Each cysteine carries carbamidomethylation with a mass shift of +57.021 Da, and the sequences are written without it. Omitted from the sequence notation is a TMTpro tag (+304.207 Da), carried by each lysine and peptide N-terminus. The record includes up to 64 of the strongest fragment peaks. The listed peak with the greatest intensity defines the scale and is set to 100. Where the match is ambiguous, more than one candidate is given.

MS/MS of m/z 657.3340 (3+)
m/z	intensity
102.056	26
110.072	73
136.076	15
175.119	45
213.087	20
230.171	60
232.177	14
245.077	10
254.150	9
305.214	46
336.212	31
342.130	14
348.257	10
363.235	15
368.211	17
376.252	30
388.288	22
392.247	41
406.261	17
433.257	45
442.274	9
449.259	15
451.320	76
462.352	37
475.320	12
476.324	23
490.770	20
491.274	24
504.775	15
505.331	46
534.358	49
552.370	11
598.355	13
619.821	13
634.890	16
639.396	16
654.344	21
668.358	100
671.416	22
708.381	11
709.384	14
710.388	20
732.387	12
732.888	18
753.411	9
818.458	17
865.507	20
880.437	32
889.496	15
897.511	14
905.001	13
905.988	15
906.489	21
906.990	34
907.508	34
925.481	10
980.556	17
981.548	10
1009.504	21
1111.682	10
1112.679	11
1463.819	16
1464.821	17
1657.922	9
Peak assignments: {"451.32": "y1+ +K", "598.36": "y2+ +M(+15.99)", "368.21": "y3++ +H", "406.26": "b1+ +T", "668.36": "b3+ +FD", "880.44": "b5+ +PD", "534.36": "y2-CH4SO+", "671.42": "y3-CH4SO+", "336.21": "y3-CH4SO++", "897.51": "y5-CH4SO+", "342.13": "int. PDE", "102.06": "Imm-E", "110.07": "Imm-H", "305.21": "tag ion"}
Candidate peptides:
1. TFDPDEPEHM(+15.99)K (almost certain)
Modified residues: oxidation on M10
Precursor mass error: +2.7 ppm
Matched intensity: 35%
Backbone bonds with an ion: 6 of 10
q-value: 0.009
Measured neutral mass: 1968.980 Da
Order not fixed by the main ion series: F2-D3, P4-D5, E6-E8

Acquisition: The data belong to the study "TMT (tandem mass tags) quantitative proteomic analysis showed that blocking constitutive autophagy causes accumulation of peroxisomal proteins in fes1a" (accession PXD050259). The biological source of the sample is Arabidopsis thaliana. Conditions of this sample: material: seedlings; medium: MS solid medium. The digestion used trypsin. Instrument and fragmentation method: Q Exactive HF, HCD.